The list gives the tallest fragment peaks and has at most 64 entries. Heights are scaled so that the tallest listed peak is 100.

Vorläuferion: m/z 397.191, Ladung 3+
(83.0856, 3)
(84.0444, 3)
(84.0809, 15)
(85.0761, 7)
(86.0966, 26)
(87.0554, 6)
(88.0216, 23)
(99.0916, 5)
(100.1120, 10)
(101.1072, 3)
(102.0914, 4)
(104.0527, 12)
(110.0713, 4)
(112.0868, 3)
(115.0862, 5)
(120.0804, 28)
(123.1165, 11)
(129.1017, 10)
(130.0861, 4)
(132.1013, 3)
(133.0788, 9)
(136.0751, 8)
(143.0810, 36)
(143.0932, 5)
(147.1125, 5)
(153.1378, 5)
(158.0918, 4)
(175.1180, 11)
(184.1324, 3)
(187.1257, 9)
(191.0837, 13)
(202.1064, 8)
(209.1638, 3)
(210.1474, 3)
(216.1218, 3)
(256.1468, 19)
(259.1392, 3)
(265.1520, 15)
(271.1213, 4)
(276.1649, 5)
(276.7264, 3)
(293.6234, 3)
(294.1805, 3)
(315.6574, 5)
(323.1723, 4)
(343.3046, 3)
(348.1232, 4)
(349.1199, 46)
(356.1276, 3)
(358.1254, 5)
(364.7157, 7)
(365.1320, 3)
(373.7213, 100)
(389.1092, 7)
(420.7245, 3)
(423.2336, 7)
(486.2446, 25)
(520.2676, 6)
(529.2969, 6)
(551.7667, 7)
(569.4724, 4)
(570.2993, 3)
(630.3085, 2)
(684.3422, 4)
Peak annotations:
ion	m/z
y1 +R	175.1180
y2 +T	276.1649
y3 +F	423.2336
y4 +F	570.2993
y5 +N	684.3422
y6++ +R	420.7245
y7++ +M	486.2446
y8++ +M	551.7667
y1-NH3	158.0918
y2-NH3	259.1392
a2	191.0837
immonium N	87.0554
immonium M	104.0527
immonium R-NH3	112.0868
immonium F	120.0804
Sequence: SMMRNFFTR
Est. probability: 99%
Precursor neutral mass: 1188.551 Da
Stretches of unproven order: none

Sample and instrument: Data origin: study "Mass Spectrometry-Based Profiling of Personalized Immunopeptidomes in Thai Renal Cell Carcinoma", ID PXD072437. The sample derives from Homo sapiens. Tissue pulverised and lysed; HLA class I complexes immunopurified with W6/32 antibody on Protein G; peptides eluted in 10% acetic acid; offline RP-HPLC into 11 pooled fractions; nano LC-MS/MS on Q Exactive, label-free. Conditions of this sample: material: kidney tumour tissue; clinical group: renal cell carcinoma; extract: HLA class I immunopeptides (W6/32 immunoprecipitation); fraction: 5. The workflow contained no protease digestion step. MS/MS acquired on Q Exactive HF.